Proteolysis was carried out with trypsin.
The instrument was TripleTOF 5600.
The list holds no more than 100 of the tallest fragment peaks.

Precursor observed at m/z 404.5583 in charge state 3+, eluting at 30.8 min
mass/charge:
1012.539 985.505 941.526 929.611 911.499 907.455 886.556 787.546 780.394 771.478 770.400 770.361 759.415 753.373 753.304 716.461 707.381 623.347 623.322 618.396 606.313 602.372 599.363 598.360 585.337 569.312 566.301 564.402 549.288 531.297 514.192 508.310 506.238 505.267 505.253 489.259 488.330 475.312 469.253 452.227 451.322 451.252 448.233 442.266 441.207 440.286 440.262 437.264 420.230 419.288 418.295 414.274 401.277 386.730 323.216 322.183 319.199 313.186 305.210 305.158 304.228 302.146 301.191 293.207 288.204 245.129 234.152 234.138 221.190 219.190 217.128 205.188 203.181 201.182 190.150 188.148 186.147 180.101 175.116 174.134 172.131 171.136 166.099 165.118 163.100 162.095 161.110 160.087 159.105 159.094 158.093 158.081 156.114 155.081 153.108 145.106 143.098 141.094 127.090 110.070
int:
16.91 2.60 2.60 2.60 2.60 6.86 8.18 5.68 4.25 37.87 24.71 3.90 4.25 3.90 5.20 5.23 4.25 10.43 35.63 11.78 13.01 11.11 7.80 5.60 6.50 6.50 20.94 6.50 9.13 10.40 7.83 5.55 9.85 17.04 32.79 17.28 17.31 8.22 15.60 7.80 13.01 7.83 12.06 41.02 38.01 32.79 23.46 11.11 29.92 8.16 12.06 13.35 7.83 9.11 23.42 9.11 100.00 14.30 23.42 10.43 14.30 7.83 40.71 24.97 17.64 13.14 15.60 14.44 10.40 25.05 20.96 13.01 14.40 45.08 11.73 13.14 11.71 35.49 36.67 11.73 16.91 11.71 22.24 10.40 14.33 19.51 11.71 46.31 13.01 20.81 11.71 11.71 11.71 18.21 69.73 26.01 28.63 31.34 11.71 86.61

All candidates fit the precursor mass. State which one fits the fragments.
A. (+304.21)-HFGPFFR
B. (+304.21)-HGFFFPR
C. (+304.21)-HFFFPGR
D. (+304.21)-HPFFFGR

Best fit: A

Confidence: 0.99
Peak assignments:
110.07 imm(H)
158.09 y1-NH3
175.12 y1
305.16 y2-NH3
305.21 cleaved tag
322.18 y2
414.27 a1
442.27 b1
452.23 y3-NH3
469.25 y3
566.30 y4
623.32 y5